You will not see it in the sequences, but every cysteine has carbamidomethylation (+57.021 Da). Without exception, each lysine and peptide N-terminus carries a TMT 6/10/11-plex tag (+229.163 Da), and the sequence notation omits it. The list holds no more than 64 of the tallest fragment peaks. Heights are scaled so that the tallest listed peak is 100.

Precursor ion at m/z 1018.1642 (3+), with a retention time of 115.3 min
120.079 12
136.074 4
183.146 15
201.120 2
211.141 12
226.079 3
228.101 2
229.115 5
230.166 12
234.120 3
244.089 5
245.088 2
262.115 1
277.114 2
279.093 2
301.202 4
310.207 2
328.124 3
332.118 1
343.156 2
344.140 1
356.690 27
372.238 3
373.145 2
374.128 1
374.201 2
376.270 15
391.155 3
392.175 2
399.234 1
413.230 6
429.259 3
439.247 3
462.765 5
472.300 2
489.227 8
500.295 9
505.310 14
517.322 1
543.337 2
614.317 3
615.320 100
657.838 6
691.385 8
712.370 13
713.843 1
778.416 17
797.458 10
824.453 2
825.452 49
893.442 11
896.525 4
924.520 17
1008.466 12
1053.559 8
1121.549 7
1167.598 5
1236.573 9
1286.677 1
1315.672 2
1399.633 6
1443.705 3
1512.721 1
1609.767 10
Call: AAGADPLVENFEPLYDLDDSWEK
Est. probability: 0.99
Modified residues: only the fixed ones
Chemical formula: C133[13C]8H208N28[15N]2O45
Precursor mass error: -13.5 ppm
Backbone bonds with an ion: 21 of 22
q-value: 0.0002
Taxon: Mus musculus
Neutral mass: 3051.471 Da
Residues the ladder does not order: F11-E12
Fragment matches: Imm-F = 120.079; Imm-Y = 136.074; int PL-28 = 183.146; int VE-28 = 201.120; int PL = 211.141; int EN-18 = 226.079; int VE = 229.115; cleaved tag = 230.166; int NF-28 = 234.120; int EN = 244.089; int NF = 262.115; int FE = 277.114; int YD = 279.093; b1 = 301.202; int PLV = 310.207; int VEN = 343.156; int DLD = 344.140; b2 = 372.238; int ENF-18 = 373.145; int PLY = 374.201; y1 = 376.270; int ENF = 391.155; int LYD = 392.175; b3 = 429.259; int PLVE = 439.247; a4 = 472.300; int PLYD = 489.227; b4 = 500.295; y2 = 505.310; b5 = 615.320; y3 = 691.385; b6 = 712.370; y4 = 778.416; a7 = 797.458; b7 = 825.452; y5 = 893.442; a8 = 896.525; b8 = 924.520; y6 = 1008.466; b9 = 1053.559; y7 = 1121.549; b10 = 1167.598; y8 = 1236.573; y9 = 1399.633; b12 = 1443.705; y10 = 1512.721; y11 = 1609.767

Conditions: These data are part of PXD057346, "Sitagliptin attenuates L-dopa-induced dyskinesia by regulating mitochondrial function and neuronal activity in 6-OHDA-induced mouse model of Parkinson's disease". The sample material stems from Mus musculus. Recorded for this sample: run type: fraction series; material: striatum; mixed conditions: vehicle + L-dopa and sitagliptin + L-dopa; fraction: fraction 09. Protein cleavage by trypsin. Setup: Orbitrap Exploris 240, HCD.